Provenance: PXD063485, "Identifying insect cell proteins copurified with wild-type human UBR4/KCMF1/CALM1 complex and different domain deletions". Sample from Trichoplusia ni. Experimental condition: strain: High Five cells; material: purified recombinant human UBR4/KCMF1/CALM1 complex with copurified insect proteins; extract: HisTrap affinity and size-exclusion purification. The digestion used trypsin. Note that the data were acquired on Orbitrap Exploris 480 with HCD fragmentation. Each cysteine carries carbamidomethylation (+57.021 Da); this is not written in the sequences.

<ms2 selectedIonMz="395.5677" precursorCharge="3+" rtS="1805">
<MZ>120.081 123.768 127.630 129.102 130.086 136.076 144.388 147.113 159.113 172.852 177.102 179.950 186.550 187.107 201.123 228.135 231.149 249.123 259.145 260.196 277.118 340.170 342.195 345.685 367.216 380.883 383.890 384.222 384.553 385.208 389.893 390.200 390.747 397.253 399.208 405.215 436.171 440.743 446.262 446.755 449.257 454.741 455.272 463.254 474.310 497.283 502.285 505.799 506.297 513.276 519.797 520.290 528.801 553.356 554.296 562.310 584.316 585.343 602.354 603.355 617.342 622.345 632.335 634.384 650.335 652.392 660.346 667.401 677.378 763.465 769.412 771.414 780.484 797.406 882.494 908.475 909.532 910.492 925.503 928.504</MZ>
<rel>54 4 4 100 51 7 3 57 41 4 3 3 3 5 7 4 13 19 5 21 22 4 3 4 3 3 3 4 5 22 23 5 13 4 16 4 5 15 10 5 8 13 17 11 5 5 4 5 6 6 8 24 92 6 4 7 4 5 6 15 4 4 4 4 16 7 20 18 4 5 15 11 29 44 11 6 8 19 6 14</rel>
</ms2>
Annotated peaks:
- 147.11: y1 +K
- 260.20: y2 +I
- 397.25: y3 +H
- 553.36: y4 +R
- 667.40: y5 +N
- 780.48: y6 +L
- 390.75: y6^2
- 909.53: y7 +E
- 455.27: y7^2
- 528.80: y8^2 +F
- 405.22: b3 +KFE
- 632.34: b5 +LN
- 925.50: b7 +RH
- 463.25: b7^2
- 519.80: b8^2 +I
- 129.10: y1-H2O
- 130.09: y1-NH3
- 763.47: y6-NH3
- 446.26: y7-H2O^2
- 446.76: y7-NH3^2
- 520.29: y8-NH3^2
- 259.15: b2-NH3
- 771.41: b6-NH3
- 908.48: b7-NH3
- 454.74: b7-NH3^2
- 389.89: parent-NH3^3
- 228.14: int. LN
- 249.12: int. FE-CO
- 277.12: int. FE
- 390.20: int. FEL
- 513.28: int. ELNR
- 120.08: imm(F)
Peptide: KFELNRHIK
Match probability: 99%
Lower-ranked matches: none in contention
Modified residues: none; Monoisotopic mass: 1183.6826 Da; Error: -1.1 ppm; Intensity explained: 61%; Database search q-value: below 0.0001; Protein match: Gastrula zinc finger protein xFG20-1-like isoform X2 (LOC113505463, A0A7E5WUL1); Location: 433-441; Measured neutral mass: 1183.681 Da; Residues the ladder does not order: none